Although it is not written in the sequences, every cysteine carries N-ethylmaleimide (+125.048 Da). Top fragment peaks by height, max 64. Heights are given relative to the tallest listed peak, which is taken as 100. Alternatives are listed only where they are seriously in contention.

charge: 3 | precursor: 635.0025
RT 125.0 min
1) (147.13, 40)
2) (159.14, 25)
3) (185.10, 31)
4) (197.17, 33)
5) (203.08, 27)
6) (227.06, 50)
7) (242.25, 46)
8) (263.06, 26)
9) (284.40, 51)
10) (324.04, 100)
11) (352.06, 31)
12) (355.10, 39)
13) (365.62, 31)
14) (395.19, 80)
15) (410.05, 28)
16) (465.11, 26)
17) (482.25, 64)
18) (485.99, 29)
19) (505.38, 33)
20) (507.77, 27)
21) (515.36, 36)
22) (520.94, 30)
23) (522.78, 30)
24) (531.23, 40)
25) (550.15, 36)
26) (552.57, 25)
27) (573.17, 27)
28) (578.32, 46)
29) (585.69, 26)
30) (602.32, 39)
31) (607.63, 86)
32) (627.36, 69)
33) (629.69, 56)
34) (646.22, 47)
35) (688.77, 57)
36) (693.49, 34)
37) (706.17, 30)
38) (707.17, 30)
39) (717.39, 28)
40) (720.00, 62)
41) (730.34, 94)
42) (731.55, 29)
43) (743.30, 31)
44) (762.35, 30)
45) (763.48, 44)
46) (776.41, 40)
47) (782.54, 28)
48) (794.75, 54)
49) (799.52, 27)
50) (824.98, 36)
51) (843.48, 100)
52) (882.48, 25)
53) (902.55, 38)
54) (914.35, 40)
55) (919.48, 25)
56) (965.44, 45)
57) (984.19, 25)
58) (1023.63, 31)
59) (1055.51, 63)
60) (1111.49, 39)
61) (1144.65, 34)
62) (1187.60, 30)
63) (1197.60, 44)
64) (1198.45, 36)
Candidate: (+26.02)-CPLLKPWALTFSYGR
Posterior probability: 0.90
PTMs: an acetaldehyde adduct on the N-terminus; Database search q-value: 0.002; Observed mass: 1901.986 Da
Identified fragments: 843.48 [y7], 730.34 [y6], 395.19 [y3], 482.25 [y4], 720.00 [y12++], 227.06 [a1], 578.32 [b4], 1197.60 [y10], 531.23 [b8++], 776.41 [y13++], 914.35 [y8], 824.98 [y14++], 1198.45 [y10 13C], 352.06 [b2], 159.14 [imm. W]

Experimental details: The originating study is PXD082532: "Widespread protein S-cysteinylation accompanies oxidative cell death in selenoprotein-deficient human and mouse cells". The study's record names Homo sapiens and Mus musculus. The peptides result from digestion with trypsin. The measurements used Orbitrap Fusion Lumos as the mass spectrometer and HCD for fragmentation. Fragment m/z values are accurate only to about 0.5.